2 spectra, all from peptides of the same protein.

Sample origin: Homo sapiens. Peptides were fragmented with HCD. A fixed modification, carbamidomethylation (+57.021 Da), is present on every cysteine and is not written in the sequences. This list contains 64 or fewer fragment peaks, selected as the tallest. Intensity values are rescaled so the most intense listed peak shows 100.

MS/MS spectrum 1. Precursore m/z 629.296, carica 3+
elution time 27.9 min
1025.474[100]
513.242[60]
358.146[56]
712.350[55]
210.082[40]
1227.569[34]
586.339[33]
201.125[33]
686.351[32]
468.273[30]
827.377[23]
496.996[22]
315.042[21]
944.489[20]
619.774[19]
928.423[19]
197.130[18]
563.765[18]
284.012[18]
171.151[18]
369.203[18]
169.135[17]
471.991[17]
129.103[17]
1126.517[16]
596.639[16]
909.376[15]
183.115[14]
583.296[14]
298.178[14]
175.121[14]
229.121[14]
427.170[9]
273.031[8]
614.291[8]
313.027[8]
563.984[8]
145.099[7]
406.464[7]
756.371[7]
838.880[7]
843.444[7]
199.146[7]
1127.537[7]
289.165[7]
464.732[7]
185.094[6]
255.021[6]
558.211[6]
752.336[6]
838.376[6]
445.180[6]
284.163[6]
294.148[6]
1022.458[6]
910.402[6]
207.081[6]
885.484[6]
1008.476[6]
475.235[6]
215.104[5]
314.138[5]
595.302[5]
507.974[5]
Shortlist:
#1 EVM[Oxidation]SPVTTPTDEDVGHR [very high, 99%]
Fragment annotation: 169.135 is internal-PV-CO; 175.121 is y1; 185.094 is internal-SP; 197.130 is internal-PV; 201.125 is a2; 215.104 is internal-DV; 229.121 is b2; 284.163 is internal-SPV; 298.178 is internal-PVT; 314.138 is internal-PTD; 358.146 is b3-H2O; 369.203 is y3; 445.180 is b4-H2O; 468.273 is y4; 513.242 is y9 2+; 558.211 is internal-PTDED; 563.765 is y10 2+; 583.296 is y5; 614.291 is y11 2+; 712.350 is y6; 827.377 is y7; 910.402 is y8-H2O; 928.423 is y8; 1025.474 is y9; 1126.517 is y10; 1227.569 is y11

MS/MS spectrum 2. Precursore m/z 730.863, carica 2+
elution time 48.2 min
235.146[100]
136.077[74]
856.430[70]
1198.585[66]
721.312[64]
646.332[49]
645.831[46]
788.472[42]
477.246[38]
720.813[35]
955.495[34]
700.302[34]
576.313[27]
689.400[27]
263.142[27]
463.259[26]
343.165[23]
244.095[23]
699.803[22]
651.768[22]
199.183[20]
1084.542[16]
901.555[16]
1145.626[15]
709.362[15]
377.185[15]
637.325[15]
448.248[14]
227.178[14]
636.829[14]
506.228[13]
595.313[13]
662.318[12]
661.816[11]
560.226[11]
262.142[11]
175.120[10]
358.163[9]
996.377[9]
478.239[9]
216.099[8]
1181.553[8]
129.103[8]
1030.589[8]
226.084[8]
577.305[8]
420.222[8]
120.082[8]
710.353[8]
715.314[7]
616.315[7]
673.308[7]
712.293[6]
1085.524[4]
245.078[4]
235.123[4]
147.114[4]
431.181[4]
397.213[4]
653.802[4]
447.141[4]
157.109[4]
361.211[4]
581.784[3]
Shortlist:
#1 YVNEVFNFSVDK [very high, 99%]
Fragment annotation: 120.082 is F immonium; 129.103 is y1-H2O; 136.077 is Y immonium; 147.114 is y1; 216.099 is internal-NE-CO; 226.084 is internal-NE-H2O; 235.146 is a2; 244.095 is internal-NE; 262.142 is y2; 263.142 is b2; 343.165 is internal-VNE; 361.211 is y3; 377.185 is b3; 448.248 is y4; 506.228 is b4; 577.305 is y5-H2O; 595.313 is y5; 709.362 is y6; 856.430 is y7; 955.495 is y8; 1084.542 is y9; 1198.585 is y10

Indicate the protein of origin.
Protein Aster-B (GRAMD1B, Q3KR37).

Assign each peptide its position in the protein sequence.
YVNEVFNFSVDK (376-387), EVMSPVTTPTDEDVGHR (578-594).

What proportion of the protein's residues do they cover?
Covered residues: 29/738 (4%).